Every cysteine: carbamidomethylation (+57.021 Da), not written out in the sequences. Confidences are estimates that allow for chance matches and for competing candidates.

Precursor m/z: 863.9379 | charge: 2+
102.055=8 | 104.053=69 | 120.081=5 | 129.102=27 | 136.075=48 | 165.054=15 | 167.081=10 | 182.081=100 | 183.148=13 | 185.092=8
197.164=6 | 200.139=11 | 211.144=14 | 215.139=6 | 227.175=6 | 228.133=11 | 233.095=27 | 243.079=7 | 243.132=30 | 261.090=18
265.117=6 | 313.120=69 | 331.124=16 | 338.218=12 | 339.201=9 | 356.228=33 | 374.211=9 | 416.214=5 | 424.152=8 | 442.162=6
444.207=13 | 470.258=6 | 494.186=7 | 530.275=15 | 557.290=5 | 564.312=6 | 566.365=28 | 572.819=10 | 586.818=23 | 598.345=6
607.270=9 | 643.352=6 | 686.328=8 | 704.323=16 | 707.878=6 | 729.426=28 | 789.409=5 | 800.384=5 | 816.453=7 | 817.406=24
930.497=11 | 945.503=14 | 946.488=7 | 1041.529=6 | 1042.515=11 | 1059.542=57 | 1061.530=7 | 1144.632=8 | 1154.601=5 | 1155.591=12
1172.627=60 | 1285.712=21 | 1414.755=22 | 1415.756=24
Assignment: KNLPIYSENIIEMY (firm, 99%)
Modifications: none
Calculated mass: 1725.8648 Da
Precursor error: -2.0 ppm
Bond coverage: 10 of 13
From protein: Myosin-10 (MYH10, P35580)
Location: 129-142
Neutral mass: 1725.861 Da
Labelled peaks:
- Imm-E, 102.055
- Imm-M, 104.053
- Imm-Y, 136.075
- y1, 182.081
- LP-CO internal, 183.148
- NL-CO internal, 200.139
- LP internal, 211.144
- IE-CO internal, 215.139
- II internal, 227.175
- NL internal, 228.133
- EM-CO internal, 233.095
- EM-H2O internal, 243.079
- IE internal, 243.132
- EM internal, 261.090
- y2, 313.120
- SEN internal, 331.124
- b3-H2O, 338.218
- b3-NH3, 339.201
- b3, 356.228
- y3-H2O, 424.152
- y3, 442.162
- SENI internal, 444.207
- ENII internal, 470.258
- YSEN internal, 494.186
- b9 2+, 530.275
- b5, 566.365
- b10 2+, 586.818
- b11 2+, 643.352
- PIYSEN internal, 704.323
- b12 2+, 707.878
- b6, 729.426
- b7, 816.453
- b8, 945.503
- b9-H2O, 1041.529
- b9-NH3, 1042.515
- b9, 1059.542
- a10, 1144.632
- b10-NH3, 1155.591
- b10, 1172.627
- b11, 1285.712
- b12, 1414.755
- b12 13C, 1415.756

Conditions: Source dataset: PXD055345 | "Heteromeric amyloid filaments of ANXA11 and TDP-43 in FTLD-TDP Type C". The sample derives from Homo sapiens. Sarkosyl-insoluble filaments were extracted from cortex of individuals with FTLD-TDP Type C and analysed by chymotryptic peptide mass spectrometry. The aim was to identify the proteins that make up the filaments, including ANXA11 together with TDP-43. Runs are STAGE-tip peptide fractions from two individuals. Experimental condition: material: prefrontal cortex, sarkosyl-insoluble filament extract; clinical group: FTLD-TDP type C; extract: sarkosyl-insoluble, chymotrypsin digest; fraction: 5. The digesting enzyme was chymotrypsin. Measured on Q Exactive Plus (HCD).